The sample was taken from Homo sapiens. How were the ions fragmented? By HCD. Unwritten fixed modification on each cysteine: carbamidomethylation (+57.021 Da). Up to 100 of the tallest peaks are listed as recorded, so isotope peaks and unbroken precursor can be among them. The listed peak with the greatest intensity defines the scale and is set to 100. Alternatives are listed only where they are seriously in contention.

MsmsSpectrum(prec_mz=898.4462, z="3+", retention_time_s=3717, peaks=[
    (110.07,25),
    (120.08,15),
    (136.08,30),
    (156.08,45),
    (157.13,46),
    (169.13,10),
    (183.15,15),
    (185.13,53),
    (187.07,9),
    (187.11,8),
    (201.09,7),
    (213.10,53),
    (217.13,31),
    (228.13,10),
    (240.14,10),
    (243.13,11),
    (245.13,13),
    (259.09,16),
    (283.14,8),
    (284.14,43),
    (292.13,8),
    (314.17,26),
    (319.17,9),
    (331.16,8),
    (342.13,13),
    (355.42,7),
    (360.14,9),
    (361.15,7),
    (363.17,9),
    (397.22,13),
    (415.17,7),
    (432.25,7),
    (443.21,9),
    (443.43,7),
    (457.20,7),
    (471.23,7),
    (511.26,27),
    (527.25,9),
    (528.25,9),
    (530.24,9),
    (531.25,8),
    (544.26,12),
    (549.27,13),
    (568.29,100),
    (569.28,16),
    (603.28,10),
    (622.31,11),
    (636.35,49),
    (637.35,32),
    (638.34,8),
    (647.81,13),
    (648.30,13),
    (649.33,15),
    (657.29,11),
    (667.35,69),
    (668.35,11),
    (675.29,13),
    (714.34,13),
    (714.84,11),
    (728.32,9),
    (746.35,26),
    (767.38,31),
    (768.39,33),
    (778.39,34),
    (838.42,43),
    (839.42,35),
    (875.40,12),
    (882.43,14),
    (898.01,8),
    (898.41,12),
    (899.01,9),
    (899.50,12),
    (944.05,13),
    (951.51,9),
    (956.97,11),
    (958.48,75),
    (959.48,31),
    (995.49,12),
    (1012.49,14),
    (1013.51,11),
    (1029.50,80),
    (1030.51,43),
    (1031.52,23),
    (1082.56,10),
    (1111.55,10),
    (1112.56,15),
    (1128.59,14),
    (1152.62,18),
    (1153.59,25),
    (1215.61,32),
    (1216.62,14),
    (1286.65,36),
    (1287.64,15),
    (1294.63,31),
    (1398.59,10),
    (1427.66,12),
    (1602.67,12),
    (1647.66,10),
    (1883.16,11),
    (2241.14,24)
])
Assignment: ALEETMAFTTQALASVAYQVGNLAGH, near certain, 99%
Modifications: none | Bond coverage: 18 of 25 | Protein match: ABI gene family member 3 (ABI3, Q9P2A4) | Organism: Homo sapiens | Measured neutral mass: 2692.317 Da | Stretches of unproven order: A1-L2, F8-L13, Y18-Q19
Ions assigned: 110.07 = H immonium, 120.08 = F immonium, 136.08 = Y immonium, 156.08 = y1, 157.13 = a2, 185.13 = b2, 187.11 = internal-SV, 213.10 = y2, 228.13 = internal-QV, 243.13 = internal-LE, 259.09 = internal-EE, 284.14 = y3, 292.13 = internal-YQ, 314.17 = b3, 331.16 = internal-TTQ, 342.13 = internal-EET-18, 360.14 = internal-EET, 363.17 = internal-AYQ, 397.22 = y4, 443.21 = b4, 471.23 = y9-17^2, 511.26 = y5, 544.26 = b5, 568.29 = y6, 657.29 = b6-18, 667.35 = y7, 675.29 = b6, 728.32 = b7-18, 746.35 = b7, 778.39 = y8-17, 875.40 = b8-18, 958.48 = y9, 959.48 = y9 M+1, 1012.49 = y10-17, 1029.50 = y10, 1030.51 = y10 M+1, 1031.52 = y10 M+2, 1111.55 = y11-17, 1128.59 = y11, 1215.61 = y12, 1216.62 = y12 M+1, 1286.65 = y13, 1287.64 = y13 M+1